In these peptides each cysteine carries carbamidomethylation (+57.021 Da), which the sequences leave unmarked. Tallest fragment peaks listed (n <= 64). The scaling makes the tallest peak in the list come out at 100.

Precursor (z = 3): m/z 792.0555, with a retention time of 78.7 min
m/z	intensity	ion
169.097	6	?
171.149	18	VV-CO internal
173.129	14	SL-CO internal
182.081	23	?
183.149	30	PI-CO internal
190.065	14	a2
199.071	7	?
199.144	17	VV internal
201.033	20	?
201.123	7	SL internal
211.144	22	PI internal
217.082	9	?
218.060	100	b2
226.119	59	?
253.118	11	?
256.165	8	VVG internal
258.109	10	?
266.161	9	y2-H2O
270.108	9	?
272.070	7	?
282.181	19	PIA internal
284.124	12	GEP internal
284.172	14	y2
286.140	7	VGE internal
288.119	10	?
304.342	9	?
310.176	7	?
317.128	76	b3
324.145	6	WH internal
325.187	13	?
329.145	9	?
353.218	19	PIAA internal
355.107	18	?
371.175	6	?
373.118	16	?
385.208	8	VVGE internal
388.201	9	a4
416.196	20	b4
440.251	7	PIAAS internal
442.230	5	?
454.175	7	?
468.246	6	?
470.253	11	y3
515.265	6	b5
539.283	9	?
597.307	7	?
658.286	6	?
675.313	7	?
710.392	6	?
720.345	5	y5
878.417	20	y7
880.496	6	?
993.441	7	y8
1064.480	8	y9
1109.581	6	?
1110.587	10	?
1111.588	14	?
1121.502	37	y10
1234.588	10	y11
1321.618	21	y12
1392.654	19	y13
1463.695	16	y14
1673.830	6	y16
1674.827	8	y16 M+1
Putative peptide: GCVVVGEPIAASLGADGTSYWHK
Probability correct: 99%
PTMs: only the fixed ones | Mass error: +1.0 ppm | Matched intensity: 64% | Bond coverage: 16 of 22 | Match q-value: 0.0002 | Order not fixed by the main ion series: G1-C2, G6-E7, P8-I9, G17-T18, S19-Y20, H22-K23

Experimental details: Enzyme used for proteolysis: trypsin. The data come from Q Exactive.